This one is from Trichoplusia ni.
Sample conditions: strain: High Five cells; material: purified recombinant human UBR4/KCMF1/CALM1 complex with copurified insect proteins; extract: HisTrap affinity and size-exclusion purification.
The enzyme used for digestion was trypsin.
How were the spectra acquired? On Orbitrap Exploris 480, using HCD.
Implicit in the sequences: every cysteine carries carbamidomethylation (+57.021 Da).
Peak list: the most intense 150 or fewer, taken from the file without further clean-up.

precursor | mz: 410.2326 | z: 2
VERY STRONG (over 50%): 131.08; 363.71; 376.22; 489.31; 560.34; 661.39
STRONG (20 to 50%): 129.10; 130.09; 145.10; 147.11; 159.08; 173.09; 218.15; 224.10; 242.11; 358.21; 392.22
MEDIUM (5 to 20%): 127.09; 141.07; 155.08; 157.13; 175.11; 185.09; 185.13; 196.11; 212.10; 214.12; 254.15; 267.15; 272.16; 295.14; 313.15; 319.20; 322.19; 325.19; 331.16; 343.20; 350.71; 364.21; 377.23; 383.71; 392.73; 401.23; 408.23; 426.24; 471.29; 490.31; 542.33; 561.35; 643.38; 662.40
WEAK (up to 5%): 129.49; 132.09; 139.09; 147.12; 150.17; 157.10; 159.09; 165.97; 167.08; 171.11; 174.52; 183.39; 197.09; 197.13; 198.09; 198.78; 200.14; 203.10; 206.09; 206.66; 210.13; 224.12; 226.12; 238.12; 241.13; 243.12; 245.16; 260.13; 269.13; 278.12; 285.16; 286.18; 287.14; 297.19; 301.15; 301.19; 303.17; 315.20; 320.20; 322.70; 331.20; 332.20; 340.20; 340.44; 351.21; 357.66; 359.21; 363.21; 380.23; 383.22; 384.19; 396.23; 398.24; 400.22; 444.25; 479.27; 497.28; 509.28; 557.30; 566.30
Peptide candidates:
- GTTAIGTAK, probability 0.99
Chemical formula: C34H62N10O13
Monoisotopic mass: 818.4498 Da
Precursor error: +1.1 ppm
Explained intensity: 73%
Bonds covered: 7 of 8
Protein match: Perilipin-4-like isoform X1 (LOC113502218, A0A7E5WFK9)
Measured neutral mass: 818.451 Da
Order taken from the database: G1-T2
Fragment ions: y1 (147.11), y2 (218.15), y3 (319.20), y4 (376.22), y5 (489.31), y5++ (245.16), y6 (560.34), y7 (661.39), y7++ (331.20), b2 (159.08), b3 (260.13), b4 (331.16), b5 (444.25), y1-H2O (129.10), y1-NH3 (130.09), y2-H2O (200.14), y3-H2O (301.19), y4-H2O (358.21), y5-H2O (471.29), y6-H2O (542.33), y6-NH3++ (272.16), y7-H2O (643.38), y7-H2O++ (322.19), b2-H2O (141.07), b3-H2O (242.11), b4-H2O (313.15), b5-H2O (426.24), a2 (131.08), a4 (303.17), precursor-H2O++ (401.23), internal TA-CO (145.10), internal TA-H2O (155.08), internal AI-CO (157.13), internal IG (171.11), internal TA (173.09), internal TT-CO (175.11), internal TT-H2O (185.09), internal AI (185.13), internal TT (203.10), internal TAI (286.18), internal TAIG (343.20), a2 M+1 (132.09), b3-H2O M+1 (243.12), y3 M+1 (320.20), y7-H2O++ M+1 (322.70), y4-H2O M+1 (359.21), y4 M+1 (377.23), y5 M+1 (490.31), y6 M+1 (561.35), y7 M+1 (662.40)